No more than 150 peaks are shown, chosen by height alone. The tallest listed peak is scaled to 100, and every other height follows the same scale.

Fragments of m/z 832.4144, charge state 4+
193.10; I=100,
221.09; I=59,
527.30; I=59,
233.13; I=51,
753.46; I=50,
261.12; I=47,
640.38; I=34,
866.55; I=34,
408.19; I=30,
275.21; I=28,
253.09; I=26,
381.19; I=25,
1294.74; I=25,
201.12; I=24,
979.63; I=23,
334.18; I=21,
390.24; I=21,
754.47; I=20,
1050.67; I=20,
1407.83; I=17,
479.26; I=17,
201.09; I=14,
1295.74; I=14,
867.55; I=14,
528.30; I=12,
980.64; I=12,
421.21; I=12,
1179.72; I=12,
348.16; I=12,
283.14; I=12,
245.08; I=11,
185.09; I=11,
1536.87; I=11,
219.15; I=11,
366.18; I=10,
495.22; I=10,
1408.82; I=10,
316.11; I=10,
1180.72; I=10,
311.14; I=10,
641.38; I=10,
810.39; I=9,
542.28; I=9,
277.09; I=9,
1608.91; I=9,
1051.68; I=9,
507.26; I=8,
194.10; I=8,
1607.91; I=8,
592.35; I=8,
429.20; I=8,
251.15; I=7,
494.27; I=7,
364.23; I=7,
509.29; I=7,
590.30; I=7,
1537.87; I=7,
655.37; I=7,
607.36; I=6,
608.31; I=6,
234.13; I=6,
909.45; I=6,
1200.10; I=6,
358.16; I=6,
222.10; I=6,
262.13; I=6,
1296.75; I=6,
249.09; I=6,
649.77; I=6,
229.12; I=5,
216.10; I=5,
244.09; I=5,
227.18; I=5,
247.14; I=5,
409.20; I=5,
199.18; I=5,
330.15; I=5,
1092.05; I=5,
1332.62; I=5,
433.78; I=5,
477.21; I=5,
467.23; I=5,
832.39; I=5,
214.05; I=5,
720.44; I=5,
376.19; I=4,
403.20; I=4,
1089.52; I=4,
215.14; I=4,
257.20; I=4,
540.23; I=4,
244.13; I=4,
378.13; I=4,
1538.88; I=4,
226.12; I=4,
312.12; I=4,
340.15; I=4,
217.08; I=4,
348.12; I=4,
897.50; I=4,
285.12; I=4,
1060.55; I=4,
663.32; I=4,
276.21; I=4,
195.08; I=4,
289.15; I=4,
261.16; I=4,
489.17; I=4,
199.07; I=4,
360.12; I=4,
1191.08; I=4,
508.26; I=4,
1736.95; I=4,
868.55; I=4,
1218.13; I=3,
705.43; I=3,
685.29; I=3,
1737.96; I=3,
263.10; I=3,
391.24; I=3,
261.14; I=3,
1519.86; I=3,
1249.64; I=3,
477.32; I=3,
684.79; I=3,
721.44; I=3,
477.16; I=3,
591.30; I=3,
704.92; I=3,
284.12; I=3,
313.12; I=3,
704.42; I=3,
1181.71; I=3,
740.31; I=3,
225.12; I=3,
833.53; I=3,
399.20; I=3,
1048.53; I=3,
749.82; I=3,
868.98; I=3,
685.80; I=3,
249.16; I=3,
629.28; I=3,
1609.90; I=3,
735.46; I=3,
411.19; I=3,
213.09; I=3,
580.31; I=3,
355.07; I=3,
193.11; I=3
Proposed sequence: GYLSPYFVTNSETMEAELDEALILIHDKK (confident, 99%)
Molecular formula: C150H232N34O49S | Monoisotopic mass: 3325.6428 Da | Precursor mass error: -4.3 ppm | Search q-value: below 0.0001 | Source protein: Chaperonin GroEL (groEL, Q8KF02) | Protein positions: 198-226 | Neutral mass: 3325.628 Da
Peak identities: internal-SP (185.09), a2 (193.10), a2 isotope (194.10), internal-SE-H2O (199.07), internal-LI-CO (199.18), internal-EA (201.09), internal-LS (201.12), internal-TN (216.10), internal-SE (217.08), internal-FV-CO (219.15), b2 (221.09), b2 isotope (222.10), internal-LI (227.18), internal-LD (229.12), internal-PY-CO (233.13), internal-PY-CO isotope (234.13), internal-DK (244.13), internal-DE (245.08), internal-FV (247.14), internal-IH (251.15), internal-HD (253.09), y2-H2O (257.20), internal-PY (261.12), internal-PY isotope (262.13), y2 (275.21), y2 isotope (276.21), internal-YF-CO (283.14), internal-YF (311.14), internal-DEA (316.11), internal-SPY-H2O (330.15), b3 (334.18), internal-ELD-H2O (340.15), internal-SPY (348.16), internal-ELD (358.16), internal-LIH (364.23), internal-IHD (366.18), internal-HDK (381.19), y3 (390.24), y3 isotope (391.24), b4-H2O (403.20), internal-PYF (408.19), internal-PYF isotope (409.20), b4 (421.21), internal-AELD (429.20), y7^2+ (433.78), internal-ILIH (477.32), internal-LIHD (479.26), internal-IHDK (494.27), internal-SPYF (495.22), internal-PYFV (507.26), internal-PYFV isotope (508.26), y4-H2O (509.29), y4 (527.30), y4 isotope (528.30), internal-PYFVT (608.31), y5 (640.38), y5 isotope (641.38), b6-H2O (663.32), y12^2+ (704.42), y12^2+ isotope (704.92), y6-H2O (735.46), y6 (753.46), y6 isotope (754.47), b7-H2O (810.39), y7 (866.55), y7 isotope (867.55), y7 2nd isotope (868.55), y15^2+ (868.98), b8-H2O (909.45), y8 (979.63), y8 isotope (980.64), y9 (1050.67), y9 isotope (1051.68), y10 (1179.72), y10 isotope (1180.72), y10 2nd isotope (1181.71), y11 (1294.74), y11 isotope (1295.74), y11 2nd isotope (1296.75), y12 (1407.83), y12 isotope (1408.82), y13 (1536.87), y13 isotope (1537.87), y13 2nd isotope (1538.88), y14 (1607.91), y14 isotope (1608.91), y15 (1736.95), y15 isotope (1737.96)

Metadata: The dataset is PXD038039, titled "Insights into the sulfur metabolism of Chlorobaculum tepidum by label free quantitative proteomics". Taxonomy: Chlorobaculum tepidum TLS. Sample conditions: material: whole cell lysate; time: 40 hours post incubation. Digestion: trypsin. Fragmentation by HCD.